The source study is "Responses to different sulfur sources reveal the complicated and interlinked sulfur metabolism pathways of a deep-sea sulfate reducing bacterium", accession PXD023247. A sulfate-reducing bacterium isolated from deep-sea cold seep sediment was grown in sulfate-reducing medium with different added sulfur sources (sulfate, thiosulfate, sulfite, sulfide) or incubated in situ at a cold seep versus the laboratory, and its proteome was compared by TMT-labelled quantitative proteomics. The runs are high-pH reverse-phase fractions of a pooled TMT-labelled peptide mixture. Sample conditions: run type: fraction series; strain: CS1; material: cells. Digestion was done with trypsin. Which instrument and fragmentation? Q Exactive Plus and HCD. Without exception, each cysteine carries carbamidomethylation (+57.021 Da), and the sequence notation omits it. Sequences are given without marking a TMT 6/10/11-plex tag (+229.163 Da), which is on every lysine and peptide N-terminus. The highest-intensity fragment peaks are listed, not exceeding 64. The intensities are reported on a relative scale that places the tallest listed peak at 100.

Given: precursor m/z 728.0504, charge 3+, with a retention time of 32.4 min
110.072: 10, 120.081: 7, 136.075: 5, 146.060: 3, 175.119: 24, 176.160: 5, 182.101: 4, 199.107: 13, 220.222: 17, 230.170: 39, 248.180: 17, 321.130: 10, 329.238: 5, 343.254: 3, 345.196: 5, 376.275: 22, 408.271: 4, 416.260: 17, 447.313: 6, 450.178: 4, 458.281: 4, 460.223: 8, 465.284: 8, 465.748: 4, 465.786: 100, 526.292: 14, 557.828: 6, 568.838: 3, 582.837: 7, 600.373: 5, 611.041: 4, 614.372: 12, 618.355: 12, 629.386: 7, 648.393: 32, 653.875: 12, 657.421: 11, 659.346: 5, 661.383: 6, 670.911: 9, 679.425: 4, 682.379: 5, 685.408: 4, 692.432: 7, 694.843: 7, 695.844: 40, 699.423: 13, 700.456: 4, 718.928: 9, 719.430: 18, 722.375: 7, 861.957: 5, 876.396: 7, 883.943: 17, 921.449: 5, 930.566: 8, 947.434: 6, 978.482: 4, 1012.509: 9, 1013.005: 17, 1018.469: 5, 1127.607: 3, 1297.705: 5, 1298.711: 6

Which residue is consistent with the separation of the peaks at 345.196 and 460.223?
Gap: 115.027 | Match: aspartate (D) | Residue mass: 115.027

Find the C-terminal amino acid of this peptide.
Arginine, symbol R.

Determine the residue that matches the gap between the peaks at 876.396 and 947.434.
The distance between the peaks is 71.038, which fits the residue mass of alanine (A), 71.037.

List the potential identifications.
DDKFSLAAGCGADLQR
Match probability: 99%

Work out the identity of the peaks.
- y(1), 175.119
- y(3), 416.260
- y(6), 659.346
- y(8), 876.396
- y(9), 947.434
- y(10), 1018.469
- y(14) 2+, 861.957
- b(1), 345.196
- b(2), 460.223
- b(5) 2+, 526.292
- b(6) 2+, 582.837
- b(7) 2+, 618.355
- b(8) 2+, 653.875
- b(9) 2+, 682.379
- b(13) 2+, 883.943
- p-NH3 3+, 722.375
- imm F, 120.081
- whole tag, 230.170

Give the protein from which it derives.
Dystroglycan-type cadherin-like domain-containing protein (E8L03_03300, A0ABX6NBN9), residues 2610 to 2625 (other genes whose proteins hold it: 1).

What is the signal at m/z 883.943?
m/z: 883.943 | Ion: b(13) 2+ | Description: the first 13 residues (DDKFSLAAGCGAD), charge 2+